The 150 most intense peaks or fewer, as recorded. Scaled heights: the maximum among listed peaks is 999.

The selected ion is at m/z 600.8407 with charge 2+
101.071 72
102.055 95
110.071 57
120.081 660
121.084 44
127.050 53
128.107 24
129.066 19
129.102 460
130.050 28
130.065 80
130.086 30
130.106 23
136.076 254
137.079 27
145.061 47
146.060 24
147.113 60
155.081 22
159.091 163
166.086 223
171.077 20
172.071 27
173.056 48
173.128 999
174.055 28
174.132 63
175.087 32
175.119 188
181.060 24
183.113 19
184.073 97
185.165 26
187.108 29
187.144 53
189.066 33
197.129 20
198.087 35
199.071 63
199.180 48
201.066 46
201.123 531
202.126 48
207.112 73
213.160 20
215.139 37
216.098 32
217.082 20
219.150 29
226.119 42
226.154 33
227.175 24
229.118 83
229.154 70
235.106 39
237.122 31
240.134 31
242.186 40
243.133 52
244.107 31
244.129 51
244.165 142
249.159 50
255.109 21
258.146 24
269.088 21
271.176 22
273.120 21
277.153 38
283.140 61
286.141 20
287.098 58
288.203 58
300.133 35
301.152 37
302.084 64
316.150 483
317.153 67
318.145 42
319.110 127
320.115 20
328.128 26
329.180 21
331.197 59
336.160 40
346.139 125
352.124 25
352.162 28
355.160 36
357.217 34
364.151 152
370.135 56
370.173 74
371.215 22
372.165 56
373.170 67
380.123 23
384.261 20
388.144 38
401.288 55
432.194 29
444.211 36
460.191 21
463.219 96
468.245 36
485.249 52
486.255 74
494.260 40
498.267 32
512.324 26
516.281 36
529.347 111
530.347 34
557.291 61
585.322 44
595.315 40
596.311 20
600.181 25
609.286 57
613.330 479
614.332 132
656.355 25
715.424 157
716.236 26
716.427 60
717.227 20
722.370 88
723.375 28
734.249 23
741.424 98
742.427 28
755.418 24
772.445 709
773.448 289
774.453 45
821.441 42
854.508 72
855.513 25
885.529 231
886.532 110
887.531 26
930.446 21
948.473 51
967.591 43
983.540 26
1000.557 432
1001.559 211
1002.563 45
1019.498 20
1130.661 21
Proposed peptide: SLDIGWQLLR - 99%
Modifications: none
Error: +0.5 ppm
Matched intensity: 45%
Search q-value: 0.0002
Source protein: V-type proton ATPase subunit B (Vha55, P31409)
Position in protein: 456-465
Taxon: Drosophila melanogaster
Measured neutral mass: 1199.667 Da
Specificity: one end was not made by the enzyme
Fragment ions:
101.071 immonium Q
159.091 immonium W
173.128 a(2)
174.132 a(2) isotope
175.119 y(1)
183.113 b(2)-H2O
199.180 internal LL-CO
201.123 b(2)
202.126 b(2) isotope
227.175 internal LL
229.118 internal LD
244.107 internal GW
271.176 y(2)-NH3
286.141 internal DIG
288.203 y(2)
316.150 b(3)
317.153 b(3) isotope
372.165 internal GWQ
384.261 y(3)-NH3
401.288 y(3)
468.245 b(5)-H2O
485.249 internal IGWQ
486.255 b(5)
529.347 y(4)
530.347 y(4) isotope
715.424 y(5)
716.427 y(5) isotope
755.418 y(6)-NH3
772.445 y(6)
773.448 y(6) isotope
774.453 y(6) 2nd isotope
885.529 y(7)
886.532 y(7) isotope
887.531 y(7) 2nd isotope
1000.557 y(8)
1001.559 y(8) isotope
1002.563 y(8) 2nd isotope

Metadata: The sample was prepared from Drosophila melanogaster. For digestion, trypsin was used. Instrument and fragmentation method: Q Exactive, HCD.